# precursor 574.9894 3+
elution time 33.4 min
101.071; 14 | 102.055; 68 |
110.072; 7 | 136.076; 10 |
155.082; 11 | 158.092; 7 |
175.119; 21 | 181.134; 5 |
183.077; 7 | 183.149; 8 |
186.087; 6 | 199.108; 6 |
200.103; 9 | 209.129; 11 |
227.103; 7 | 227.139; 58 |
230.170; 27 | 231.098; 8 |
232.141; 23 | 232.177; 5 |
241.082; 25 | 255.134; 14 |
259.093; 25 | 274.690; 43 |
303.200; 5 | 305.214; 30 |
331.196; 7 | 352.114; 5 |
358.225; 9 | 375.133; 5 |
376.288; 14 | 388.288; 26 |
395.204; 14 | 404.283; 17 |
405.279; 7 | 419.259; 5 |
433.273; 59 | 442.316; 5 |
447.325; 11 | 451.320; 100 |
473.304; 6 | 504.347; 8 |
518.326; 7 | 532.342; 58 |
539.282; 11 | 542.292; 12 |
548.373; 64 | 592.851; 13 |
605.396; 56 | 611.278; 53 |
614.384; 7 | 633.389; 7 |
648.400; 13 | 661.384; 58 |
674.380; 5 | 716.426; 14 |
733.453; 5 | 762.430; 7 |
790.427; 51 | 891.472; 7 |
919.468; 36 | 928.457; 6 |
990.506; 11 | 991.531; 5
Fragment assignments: 451.32: y1, 548.37: y2, 274.69: y2^2, 605.40: y3, 303.20: y3^2, 733.45: y4, 433.27: b1, 532.34: b2, 661.38: b3, 790.43: b4, 919.47: b5, 990.51: b6, 716.43: y4-NH3, 405.28: a1, 504.35: a2, 633.39: a3, 762.43: a4, 891.47: a5, 155.08: internal GP, 158.09: internal QG-CO, 186.09: internal QG, 200.10: internal AQ, 231.10: internal EE-CO, 241.08: internal EE-H2O, 259.09: internal EE, 101.07: Imm-Q, 102.06: Imm-E, 305.21: tag ion
Call: [+304.2071]-QVEEEAQGPK[+304.2071]
Confidence in the match: very high, 99%
Alternatives: none
Molecular formula: C62[13C]14H125N15[15N]4O25 | Precursor mass error: +1.1 ppm | Intensity explained: 63% | Backbone bonds with an ion: 9 of 9 | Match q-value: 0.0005 | Order not fixed by the main ion series: none

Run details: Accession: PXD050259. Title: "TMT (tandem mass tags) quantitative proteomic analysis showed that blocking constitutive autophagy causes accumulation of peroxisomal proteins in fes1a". In terms of species, the sample is from Arabidopsis thaliana. Sample details: material: seedlings; medium: MS solid medium. The digestion used trypsin. The instrument was Q Exactive HF, and the fragmentation method was HCD.